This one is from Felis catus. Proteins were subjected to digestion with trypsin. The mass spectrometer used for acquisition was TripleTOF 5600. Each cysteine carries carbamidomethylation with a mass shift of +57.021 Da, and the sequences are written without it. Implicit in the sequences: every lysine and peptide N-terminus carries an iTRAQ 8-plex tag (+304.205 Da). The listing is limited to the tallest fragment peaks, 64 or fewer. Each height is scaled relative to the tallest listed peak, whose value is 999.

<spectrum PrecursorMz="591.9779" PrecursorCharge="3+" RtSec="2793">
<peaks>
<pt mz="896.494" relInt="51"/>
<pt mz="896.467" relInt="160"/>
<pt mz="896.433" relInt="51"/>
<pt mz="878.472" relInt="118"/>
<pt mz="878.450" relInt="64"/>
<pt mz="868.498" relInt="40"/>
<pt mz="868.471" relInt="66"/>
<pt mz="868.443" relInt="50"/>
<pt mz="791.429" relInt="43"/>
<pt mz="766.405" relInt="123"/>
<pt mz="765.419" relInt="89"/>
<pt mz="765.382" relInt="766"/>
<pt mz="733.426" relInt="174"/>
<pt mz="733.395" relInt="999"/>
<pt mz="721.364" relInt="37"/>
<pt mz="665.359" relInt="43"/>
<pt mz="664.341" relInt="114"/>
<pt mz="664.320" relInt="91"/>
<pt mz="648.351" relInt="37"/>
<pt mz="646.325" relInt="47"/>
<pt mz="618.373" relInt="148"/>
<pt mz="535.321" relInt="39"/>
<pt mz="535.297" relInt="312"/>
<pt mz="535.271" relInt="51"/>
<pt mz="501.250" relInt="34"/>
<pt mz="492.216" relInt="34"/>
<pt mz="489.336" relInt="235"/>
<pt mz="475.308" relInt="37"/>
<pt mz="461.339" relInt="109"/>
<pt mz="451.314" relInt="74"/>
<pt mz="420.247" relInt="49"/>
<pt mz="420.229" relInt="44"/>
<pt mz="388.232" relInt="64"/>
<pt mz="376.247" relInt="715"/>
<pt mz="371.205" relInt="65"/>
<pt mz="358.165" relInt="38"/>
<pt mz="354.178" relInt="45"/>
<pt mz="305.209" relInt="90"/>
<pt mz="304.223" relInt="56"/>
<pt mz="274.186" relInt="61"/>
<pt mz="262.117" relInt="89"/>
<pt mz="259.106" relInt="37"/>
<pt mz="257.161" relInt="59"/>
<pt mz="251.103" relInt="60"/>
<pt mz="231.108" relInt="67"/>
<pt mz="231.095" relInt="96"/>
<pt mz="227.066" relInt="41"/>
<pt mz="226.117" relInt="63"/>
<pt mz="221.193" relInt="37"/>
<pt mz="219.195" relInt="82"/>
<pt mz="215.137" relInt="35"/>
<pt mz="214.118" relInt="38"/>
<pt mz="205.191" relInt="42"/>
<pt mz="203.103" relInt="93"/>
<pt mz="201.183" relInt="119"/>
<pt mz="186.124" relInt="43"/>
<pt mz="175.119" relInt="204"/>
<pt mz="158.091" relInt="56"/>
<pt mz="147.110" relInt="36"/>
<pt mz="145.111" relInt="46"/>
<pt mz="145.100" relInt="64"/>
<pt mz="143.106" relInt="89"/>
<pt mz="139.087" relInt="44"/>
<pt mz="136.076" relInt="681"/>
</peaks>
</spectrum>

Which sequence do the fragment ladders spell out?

Precursor record: m/z 591.9779 | charge 3+ | neutral mass 1772.912 Da.

The y series is read from the C-terminus and starts from water plus a proton (19.018):
y1 175.119: +156.101 = R
y2 274.186: +99.067 = V
y3 388.232: +114.046 = N
y4 535.297: +147.065 = F
y5 664.341: +129.044 = E
y6 765.382: +101.041 = T
y7 878.472: +113.090 = L/I
Beyond the last y ion, up to the whole peptide (MH+): 895.45 = an open gap

Stepping through the b ions from the N-terminus, beginning from a proton (1.007):
b1 376.247: +375.240 = A with the terminal +304.21
b2 489.336: +113.089 = L/I
b3 618.373: +129.037 = E
b4 733.395: +115.022 = D
b5 896.467: +163.072 = Y

Answer: the peptide is ALEDYITEFNVR, with calculated mass 1772.925 Da. Telling L from I takes more than these masses.

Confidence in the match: 99%
Ion assignments:
136.076	imm(Y)
158.091	y1-NH3
175.119	y1
186.124	internal-NV-CO
203.103	internal-TE-CO
214.118	internal-NV
215.137	internal-IT
231.095	internal-TE
257.161	y2-NH3
262.117	internal-FN
274.186	y2
371.205	y3-NH3
376.247	b1
388.232	y3
461.339	a2
489.336	b2
535.297	y4
618.373	b3
646.325	y5-H2O
664.341	y5
733.395	b4
765.382	y6
868.471	a5
878.450	b5-H2O
878.472	y7
896.467	b5